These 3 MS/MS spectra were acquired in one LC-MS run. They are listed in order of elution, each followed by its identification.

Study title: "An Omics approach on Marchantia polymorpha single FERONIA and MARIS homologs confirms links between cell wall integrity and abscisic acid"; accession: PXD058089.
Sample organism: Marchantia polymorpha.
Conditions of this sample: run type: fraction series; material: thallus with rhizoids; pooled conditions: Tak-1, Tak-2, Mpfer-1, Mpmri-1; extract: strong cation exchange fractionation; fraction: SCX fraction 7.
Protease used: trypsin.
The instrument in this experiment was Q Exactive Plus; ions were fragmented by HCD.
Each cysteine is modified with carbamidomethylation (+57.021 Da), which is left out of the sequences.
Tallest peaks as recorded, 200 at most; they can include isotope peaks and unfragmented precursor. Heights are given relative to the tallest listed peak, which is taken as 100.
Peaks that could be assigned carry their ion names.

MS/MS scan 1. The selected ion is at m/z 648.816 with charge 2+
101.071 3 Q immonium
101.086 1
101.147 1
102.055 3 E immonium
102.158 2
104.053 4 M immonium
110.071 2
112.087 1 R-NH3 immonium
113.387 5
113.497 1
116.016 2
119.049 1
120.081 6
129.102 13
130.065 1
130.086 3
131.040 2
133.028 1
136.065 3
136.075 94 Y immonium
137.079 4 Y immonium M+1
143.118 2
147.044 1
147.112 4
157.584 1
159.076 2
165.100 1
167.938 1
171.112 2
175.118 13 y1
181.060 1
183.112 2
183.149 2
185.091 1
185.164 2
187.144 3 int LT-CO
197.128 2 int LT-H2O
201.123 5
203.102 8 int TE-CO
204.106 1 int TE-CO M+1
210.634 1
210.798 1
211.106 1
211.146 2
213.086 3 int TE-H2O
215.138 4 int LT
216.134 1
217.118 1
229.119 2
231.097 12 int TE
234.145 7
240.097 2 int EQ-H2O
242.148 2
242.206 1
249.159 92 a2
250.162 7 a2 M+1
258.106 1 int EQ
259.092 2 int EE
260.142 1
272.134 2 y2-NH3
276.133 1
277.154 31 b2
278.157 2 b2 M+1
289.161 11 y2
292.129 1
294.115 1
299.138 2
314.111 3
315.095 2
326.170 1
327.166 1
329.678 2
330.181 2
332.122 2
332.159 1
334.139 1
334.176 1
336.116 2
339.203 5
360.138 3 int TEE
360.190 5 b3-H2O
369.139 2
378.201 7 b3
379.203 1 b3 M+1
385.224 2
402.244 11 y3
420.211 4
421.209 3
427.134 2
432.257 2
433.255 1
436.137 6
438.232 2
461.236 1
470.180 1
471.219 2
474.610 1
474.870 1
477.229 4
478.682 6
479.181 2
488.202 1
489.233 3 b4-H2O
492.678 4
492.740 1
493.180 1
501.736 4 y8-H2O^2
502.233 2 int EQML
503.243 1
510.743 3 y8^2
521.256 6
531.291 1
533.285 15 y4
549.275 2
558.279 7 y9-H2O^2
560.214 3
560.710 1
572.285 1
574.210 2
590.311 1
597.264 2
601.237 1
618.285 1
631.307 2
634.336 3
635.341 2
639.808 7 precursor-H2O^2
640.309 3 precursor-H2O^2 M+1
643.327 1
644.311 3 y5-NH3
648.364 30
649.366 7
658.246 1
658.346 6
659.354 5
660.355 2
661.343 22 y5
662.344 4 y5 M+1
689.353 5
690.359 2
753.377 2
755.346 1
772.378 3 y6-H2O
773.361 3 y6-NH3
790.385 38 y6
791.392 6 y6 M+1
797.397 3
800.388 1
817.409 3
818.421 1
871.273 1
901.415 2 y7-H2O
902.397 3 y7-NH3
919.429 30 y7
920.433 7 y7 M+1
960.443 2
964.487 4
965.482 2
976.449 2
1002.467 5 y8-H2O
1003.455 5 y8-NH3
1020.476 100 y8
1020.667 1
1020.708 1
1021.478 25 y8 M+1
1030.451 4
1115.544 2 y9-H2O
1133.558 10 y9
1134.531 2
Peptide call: YLTEEQMLNR (99%)
Measured neutral mass: 1295.617 Da

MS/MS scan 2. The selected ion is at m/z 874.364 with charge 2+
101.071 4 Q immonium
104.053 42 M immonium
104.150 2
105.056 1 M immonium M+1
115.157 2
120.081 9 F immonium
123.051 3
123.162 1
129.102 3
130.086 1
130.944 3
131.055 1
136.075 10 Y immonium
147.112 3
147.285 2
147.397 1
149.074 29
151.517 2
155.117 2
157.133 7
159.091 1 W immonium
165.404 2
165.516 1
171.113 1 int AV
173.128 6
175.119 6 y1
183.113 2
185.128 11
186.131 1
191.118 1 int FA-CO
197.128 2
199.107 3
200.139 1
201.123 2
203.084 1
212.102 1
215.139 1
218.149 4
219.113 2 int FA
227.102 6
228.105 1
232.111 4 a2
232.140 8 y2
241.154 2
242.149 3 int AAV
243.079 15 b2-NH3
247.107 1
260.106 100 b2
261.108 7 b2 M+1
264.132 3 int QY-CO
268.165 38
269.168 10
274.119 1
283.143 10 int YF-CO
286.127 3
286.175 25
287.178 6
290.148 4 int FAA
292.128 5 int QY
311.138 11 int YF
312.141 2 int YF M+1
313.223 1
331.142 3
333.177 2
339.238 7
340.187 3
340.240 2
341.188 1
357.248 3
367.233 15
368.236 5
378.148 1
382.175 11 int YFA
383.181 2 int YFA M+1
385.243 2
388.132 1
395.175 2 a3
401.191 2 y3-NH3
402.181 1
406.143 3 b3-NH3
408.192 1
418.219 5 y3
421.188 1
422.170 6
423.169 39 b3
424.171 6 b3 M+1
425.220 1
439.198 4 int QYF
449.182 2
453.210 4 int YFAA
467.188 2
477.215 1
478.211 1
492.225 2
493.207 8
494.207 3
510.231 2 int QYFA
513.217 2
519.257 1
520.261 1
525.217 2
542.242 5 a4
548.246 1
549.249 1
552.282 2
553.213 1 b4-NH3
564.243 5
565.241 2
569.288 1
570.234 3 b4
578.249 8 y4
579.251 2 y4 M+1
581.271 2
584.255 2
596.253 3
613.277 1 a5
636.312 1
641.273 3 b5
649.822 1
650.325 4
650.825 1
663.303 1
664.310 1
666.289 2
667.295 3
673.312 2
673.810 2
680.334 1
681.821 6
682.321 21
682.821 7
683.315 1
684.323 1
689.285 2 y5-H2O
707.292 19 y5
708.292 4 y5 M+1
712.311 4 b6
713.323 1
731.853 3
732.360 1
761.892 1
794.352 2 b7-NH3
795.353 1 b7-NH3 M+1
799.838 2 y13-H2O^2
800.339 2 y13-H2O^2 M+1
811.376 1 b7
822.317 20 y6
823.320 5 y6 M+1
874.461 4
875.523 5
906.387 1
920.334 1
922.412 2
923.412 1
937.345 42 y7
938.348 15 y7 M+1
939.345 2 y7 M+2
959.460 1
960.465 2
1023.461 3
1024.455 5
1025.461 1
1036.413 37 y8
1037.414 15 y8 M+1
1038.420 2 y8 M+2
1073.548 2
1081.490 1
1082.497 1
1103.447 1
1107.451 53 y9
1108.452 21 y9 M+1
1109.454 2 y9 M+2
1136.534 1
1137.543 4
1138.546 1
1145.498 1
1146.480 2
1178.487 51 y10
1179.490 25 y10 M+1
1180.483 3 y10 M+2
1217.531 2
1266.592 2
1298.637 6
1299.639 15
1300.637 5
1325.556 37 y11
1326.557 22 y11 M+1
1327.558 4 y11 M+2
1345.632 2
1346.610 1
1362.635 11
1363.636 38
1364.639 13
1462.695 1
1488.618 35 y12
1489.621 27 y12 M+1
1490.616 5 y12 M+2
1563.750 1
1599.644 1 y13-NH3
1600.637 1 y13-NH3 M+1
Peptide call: MQYFAAVDDECWGR (99%)
Measured neutral mass: 1746.713 Da

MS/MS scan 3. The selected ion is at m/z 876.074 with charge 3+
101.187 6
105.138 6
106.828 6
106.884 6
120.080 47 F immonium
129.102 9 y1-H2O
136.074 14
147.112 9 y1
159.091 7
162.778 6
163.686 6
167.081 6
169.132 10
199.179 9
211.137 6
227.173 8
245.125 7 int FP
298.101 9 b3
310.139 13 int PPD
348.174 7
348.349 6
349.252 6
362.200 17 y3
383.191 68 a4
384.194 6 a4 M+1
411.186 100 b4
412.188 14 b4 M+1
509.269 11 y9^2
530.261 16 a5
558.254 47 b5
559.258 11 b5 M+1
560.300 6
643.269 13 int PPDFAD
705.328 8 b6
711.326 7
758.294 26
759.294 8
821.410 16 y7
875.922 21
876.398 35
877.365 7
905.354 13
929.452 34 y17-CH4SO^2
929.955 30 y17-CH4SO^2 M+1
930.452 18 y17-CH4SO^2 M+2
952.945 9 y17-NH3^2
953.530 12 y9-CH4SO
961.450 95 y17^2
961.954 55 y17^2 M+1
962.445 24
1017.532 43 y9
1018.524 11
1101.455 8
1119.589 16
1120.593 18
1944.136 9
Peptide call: [-17.0265]-QADLFFPPDFADDFPVAM[+15.9949]QISQK (90%)
Protein's organism: Marchantia polymorpha; Measured neutral mass: 2625.200 Da